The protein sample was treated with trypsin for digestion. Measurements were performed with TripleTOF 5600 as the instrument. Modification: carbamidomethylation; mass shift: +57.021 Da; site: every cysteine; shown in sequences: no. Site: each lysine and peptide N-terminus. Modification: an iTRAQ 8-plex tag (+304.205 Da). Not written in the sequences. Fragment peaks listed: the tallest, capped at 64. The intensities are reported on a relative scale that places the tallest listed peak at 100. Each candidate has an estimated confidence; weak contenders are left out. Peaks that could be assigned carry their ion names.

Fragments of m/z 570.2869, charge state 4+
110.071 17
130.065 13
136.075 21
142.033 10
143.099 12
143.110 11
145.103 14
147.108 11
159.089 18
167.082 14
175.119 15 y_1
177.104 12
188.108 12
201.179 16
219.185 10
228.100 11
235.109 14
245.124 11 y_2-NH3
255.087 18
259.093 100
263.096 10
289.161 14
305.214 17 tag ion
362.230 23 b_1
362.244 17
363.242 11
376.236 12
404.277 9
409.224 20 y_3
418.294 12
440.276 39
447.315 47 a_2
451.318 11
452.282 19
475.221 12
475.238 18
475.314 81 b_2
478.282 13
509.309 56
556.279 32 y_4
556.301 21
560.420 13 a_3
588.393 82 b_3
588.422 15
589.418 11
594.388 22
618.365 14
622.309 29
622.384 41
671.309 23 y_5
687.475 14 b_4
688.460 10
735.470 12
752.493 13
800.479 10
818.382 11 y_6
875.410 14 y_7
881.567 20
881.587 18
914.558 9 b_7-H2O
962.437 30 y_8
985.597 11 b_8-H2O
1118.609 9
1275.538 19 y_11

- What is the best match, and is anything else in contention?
  GLIVTGSAPSESGFDFFSR 99%

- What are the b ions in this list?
  b1, b2, b3 and b4.

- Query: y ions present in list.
  y1, y3, y4, y5, y6, y7, y8 and y11.